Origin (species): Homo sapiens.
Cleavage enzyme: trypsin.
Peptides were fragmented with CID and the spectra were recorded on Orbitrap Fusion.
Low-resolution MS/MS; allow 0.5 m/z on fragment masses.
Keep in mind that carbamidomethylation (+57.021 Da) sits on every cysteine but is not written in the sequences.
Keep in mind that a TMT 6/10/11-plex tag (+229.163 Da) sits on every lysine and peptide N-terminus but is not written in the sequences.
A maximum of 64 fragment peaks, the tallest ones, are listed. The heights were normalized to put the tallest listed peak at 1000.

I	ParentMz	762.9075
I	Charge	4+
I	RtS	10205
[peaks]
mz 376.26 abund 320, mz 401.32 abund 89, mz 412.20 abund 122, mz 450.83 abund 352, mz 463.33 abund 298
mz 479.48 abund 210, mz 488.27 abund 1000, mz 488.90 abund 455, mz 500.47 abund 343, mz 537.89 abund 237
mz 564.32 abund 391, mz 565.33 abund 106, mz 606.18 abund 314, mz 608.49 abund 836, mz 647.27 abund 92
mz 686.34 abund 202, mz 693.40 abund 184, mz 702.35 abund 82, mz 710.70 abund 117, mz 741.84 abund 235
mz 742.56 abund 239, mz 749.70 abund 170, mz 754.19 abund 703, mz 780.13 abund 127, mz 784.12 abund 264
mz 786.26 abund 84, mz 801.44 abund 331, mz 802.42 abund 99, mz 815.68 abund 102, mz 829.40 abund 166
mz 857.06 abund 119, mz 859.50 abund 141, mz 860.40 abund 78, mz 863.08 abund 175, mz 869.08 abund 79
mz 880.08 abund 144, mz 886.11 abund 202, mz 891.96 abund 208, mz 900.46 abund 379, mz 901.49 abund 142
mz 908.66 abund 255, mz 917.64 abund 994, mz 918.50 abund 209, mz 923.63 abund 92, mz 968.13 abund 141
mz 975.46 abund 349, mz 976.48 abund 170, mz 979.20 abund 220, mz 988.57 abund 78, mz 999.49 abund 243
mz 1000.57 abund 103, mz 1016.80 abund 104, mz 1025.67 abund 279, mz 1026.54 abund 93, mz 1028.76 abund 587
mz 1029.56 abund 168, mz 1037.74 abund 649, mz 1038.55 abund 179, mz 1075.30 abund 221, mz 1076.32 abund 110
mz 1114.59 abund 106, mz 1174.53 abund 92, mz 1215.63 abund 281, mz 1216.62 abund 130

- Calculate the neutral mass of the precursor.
  The expression (m/z − 1.00728) × 4 evaluates to 3047.601 Da.

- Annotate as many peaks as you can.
  488.27,y7^2
917.64,y15^2
608.49,b9^2
1037.74,b17^2
1028.76,b17-H2O^2
564.32,y3
900.46,b6
975.46,y7
801.44,b5
376.26,y1
463.33,y2
1215.63,b9
1025.67,y17^2
784.12,y12^2
999.49,b7
537.89,y8^2
741.84,b12^2
1075.30,y18^2
979.20,b16-H2O^2
693.40,y4
976.48,y7 isotope
901.49,b6 isotope
968.13,y16^2
1216.62,b9 isotope
1114.59,b8
565.33,y3 isotope
1000.57,b7 isotope
815.68,b13^2
802.42,b5 isotope
1174.53,y20^2
923.63,b15^2
702.35,b4
869.08,y14^2

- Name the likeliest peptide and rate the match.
  ETELVVVDTPGIFDTEVPNAETSK
Probability correct: 0.99

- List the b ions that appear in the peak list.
  b4, b5, b6, b7, b8, b9, b12, b13, b15 and b17.

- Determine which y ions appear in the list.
  y1, y2, y3, y4, y7, y8, y12, y14, y15, y16, y17, y18 and y20.

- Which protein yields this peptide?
  GTPase IMAP family member 4 (GIMAP4, Q9NUV9), residues 78 to 101.

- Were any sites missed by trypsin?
  None.